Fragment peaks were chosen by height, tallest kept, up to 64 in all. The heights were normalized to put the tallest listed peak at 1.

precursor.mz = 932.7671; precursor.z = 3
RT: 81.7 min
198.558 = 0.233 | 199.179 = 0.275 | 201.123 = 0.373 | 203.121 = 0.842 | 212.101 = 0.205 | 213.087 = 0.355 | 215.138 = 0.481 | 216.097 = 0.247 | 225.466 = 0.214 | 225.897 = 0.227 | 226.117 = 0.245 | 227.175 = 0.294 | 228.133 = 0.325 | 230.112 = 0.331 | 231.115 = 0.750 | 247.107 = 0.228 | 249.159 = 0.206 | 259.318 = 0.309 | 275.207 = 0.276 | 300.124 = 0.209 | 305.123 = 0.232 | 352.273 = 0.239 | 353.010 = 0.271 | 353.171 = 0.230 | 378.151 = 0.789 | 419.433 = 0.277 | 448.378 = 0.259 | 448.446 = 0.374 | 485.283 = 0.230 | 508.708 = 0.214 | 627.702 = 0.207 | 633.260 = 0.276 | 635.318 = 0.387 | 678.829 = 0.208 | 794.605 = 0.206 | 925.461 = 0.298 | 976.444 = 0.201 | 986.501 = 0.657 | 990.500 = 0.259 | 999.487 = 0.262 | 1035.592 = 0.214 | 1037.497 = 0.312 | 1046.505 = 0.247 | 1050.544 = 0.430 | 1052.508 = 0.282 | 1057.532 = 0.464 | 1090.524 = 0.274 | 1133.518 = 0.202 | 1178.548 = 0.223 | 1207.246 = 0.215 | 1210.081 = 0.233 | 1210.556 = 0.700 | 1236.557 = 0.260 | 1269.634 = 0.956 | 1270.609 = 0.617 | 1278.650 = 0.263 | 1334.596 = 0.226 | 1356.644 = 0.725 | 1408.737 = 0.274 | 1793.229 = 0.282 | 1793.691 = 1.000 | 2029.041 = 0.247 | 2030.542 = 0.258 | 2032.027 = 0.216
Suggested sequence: MVM[Oxidation]PSWFDLM[Oxidation]GLSPDAPEDEAGIKK
Chance of being right: 0.80
Other contenders: M[Oxidation]VMPSWFDLM[Oxidation]GLSPDAPEDEAGIKK (prob. 0.10)
Protein: Acyl-protein thioesterase 2 (LYPLA2, O95372); Precursor neutral mass: 2795.279 Da
Peak annotations for the first candidate: 275.207: y2 | 986.501: y9 | 1057.532: y10 | 1269.634: y12 | 635.318: y12^2 | 1356.644: y13 | 678.829: y13^2 | 1210.081: y22^2 | 231.115: b2 | 378.151: b3 | 203.121: a2 | 633.260: int(PSWFD)

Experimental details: Organism: Homo sapiens. Sample details: strain: HEK293; material: cell lysate; extract: GFP-Trap affinity pull-down. Digested with trypsin. Fragmentation was carried out by HCD, with Q Exactive HF-X as the instrument.